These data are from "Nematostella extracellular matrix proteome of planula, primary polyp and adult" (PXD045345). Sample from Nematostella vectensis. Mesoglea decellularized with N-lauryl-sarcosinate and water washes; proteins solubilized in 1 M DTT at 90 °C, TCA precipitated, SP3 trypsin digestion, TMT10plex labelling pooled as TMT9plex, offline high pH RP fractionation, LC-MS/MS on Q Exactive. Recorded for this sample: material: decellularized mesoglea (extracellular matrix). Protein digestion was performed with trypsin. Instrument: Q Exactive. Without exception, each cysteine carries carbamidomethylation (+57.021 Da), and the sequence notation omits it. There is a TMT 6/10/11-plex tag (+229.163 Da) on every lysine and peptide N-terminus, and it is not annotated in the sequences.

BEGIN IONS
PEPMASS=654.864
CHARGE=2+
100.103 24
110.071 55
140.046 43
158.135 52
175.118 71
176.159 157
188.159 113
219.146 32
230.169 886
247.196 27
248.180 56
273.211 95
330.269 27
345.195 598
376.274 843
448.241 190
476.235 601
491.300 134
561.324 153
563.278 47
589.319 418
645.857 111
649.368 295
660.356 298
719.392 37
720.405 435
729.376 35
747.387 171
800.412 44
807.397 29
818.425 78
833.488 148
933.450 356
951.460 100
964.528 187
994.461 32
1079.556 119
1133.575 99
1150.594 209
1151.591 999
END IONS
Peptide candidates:
- DMIASADK: 0.99
Matched intensity: 72%
Bond coverage: 7 of 7
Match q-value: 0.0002
Protein match: EF-hand domain-containing protein (NEMVEDRAFT_v1g236522, A7RPP0)
Organism: Nematostella vectensis
Order not fixed by the main ion series: none
Interpreted peaks:
y1 376.274
y2 491.300
y4 649.368
y5 720.405
y6 833.488
y7 964.528
b1 345.195
b2 476.235
b3 589.319
b4 660.356
b5 747.387
b6 818.425
b7 933.450
b5-H2O 729.376
b6-H2O 800.412
a2 448.241
a3 561.324
a5 719.392
parent-H2O²⁺ 645.857
whole tag 230.169